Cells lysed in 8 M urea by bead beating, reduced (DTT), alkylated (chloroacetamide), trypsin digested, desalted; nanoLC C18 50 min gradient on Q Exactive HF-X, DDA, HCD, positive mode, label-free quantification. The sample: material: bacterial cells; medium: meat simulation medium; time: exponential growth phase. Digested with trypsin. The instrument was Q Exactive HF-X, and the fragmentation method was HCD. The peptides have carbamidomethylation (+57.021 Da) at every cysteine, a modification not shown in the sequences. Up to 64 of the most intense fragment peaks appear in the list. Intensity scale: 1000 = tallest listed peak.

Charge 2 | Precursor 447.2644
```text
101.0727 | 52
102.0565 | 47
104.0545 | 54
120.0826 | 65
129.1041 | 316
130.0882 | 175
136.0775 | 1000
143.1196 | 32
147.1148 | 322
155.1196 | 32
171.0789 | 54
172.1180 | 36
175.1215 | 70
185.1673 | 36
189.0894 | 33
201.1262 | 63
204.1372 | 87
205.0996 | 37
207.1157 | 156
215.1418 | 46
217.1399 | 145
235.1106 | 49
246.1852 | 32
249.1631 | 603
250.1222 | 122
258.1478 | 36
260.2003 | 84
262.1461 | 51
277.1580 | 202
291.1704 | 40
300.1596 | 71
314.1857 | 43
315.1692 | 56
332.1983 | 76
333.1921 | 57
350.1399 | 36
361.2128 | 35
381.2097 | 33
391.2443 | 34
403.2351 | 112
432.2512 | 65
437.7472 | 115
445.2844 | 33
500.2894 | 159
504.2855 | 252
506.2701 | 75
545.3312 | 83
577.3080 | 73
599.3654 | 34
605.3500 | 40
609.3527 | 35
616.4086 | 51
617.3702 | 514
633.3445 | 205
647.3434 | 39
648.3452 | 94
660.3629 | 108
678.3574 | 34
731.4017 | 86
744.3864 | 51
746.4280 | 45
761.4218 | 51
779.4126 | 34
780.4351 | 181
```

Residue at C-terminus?
Lysine (K).

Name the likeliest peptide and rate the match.
IYLTAQGK
Estimated confidence: confident
Other possibilities: none in contention

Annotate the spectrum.
147.1148 y1, 204.1372 y2, 332.1983 y3, 403.2351 y4, 504.2855 y5, 617.3702 y6, 780.4351 y7, 277.1580 b2, 129.1041 y1-H2O, 130.0882 y1-NH3, 314.1857 y3-H2O, 315.1692 y3-NH3, 599.3654 y6-H2O, 249.1631 a2, 215.1418 internal LT, 101.0727 immonium Q, 136.0775 immonium Y

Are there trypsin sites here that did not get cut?
It has none.